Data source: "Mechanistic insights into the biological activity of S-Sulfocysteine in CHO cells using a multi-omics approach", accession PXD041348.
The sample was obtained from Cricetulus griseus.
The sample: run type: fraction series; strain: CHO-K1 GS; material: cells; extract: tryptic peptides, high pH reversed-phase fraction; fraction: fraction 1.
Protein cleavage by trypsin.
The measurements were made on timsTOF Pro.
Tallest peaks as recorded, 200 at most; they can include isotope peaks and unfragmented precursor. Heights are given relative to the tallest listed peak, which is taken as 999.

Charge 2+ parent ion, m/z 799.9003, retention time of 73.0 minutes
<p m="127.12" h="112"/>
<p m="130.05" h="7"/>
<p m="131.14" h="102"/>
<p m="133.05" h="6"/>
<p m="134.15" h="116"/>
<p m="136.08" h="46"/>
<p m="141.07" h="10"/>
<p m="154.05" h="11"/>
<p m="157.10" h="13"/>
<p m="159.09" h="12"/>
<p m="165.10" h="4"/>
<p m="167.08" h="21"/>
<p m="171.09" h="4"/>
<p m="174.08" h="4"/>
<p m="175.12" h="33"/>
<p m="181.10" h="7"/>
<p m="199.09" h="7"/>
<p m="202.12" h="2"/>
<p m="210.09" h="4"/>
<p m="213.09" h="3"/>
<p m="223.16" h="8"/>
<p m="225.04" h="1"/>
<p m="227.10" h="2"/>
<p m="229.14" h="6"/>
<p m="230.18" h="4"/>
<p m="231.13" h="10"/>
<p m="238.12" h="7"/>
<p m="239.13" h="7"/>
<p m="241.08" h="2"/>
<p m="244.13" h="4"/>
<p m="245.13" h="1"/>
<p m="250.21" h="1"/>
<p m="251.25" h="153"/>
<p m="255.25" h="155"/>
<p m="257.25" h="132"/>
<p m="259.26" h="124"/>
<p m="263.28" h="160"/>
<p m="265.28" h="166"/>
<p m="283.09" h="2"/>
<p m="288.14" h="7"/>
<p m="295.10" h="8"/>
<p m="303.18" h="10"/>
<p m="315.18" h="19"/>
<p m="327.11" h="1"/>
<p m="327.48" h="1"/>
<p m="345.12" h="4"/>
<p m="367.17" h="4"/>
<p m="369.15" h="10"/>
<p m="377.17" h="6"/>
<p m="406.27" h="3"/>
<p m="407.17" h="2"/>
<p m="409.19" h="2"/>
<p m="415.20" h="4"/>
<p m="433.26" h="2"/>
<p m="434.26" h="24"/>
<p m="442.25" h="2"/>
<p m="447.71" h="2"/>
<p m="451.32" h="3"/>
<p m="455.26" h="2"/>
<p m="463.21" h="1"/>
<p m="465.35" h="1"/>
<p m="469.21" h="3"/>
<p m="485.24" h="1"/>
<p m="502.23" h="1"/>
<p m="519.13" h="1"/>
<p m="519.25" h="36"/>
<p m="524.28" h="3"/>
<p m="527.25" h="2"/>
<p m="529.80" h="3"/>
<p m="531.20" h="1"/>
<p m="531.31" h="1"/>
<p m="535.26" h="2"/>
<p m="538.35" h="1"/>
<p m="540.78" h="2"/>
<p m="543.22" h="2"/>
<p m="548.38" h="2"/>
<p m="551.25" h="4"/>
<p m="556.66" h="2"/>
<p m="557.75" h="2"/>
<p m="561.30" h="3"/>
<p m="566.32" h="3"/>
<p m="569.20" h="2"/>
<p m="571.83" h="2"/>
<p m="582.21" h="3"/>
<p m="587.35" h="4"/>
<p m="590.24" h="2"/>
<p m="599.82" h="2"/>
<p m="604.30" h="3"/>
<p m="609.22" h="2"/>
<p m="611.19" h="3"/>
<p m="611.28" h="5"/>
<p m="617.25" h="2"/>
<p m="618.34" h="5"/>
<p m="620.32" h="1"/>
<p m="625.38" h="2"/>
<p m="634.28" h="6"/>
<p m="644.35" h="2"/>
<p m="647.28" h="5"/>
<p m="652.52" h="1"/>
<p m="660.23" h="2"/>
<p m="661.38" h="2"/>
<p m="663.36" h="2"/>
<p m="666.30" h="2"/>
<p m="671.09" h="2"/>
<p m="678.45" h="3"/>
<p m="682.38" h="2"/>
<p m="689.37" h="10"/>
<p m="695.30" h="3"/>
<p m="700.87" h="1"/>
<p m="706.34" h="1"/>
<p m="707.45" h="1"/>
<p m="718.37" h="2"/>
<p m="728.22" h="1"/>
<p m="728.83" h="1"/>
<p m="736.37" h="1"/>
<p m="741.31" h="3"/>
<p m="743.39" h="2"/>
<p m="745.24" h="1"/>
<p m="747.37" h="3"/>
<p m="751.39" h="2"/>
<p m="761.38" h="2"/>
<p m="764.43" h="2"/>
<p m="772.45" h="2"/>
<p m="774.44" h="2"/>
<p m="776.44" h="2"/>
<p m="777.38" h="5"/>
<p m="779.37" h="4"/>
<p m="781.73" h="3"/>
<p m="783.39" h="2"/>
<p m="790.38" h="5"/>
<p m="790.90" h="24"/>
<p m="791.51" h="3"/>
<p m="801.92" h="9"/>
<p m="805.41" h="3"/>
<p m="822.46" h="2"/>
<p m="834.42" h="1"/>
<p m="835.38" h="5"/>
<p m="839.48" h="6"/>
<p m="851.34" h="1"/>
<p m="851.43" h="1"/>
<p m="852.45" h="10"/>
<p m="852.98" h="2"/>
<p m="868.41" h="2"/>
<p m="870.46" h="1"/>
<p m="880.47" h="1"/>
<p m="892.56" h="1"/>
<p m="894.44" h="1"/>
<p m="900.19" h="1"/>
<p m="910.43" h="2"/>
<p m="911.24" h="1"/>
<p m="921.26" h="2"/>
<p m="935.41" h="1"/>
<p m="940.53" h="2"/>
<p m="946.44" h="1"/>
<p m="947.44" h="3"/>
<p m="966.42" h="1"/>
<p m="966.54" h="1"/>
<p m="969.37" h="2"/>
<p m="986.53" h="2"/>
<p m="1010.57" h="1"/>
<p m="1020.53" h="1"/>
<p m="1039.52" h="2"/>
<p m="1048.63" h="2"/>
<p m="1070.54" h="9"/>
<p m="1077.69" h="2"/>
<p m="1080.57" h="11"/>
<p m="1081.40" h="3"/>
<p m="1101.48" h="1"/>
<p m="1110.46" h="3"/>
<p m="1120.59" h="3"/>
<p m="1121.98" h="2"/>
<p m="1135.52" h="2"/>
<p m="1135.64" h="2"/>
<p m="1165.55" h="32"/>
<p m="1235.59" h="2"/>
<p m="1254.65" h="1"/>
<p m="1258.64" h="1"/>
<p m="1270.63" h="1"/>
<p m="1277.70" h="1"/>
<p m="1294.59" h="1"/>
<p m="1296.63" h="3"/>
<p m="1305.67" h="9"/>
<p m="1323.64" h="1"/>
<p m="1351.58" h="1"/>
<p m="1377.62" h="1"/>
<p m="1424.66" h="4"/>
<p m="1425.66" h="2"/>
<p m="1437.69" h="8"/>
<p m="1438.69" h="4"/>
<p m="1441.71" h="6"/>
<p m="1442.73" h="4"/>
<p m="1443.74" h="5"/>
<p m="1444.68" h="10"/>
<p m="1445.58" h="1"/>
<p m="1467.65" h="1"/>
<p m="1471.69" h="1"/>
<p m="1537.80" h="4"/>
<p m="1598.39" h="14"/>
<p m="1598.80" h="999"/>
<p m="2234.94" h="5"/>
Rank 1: [+304.2071]-EPSAYLDSEQR 80%; or something unlisted 20%
Interpreted peaks:
mz,ion
127.12,tag reporter
131.14,tag reporter
134.15,tag reporter
136.08,imm Y
175.12,y1
303.18,y2
406.27,a1
415.20,y3-NH3
434.26,b1
502.23,y4-NH3
519.25,y4
531.31,b2
617.25,y5-NH3
618.34,b3
634.28,y5
689.37,b4
747.37,y6
790.90,precursor-H2O++
852.45,b5
910.43,y7
1080.57,b7
1165.55,y10
1296.63,b9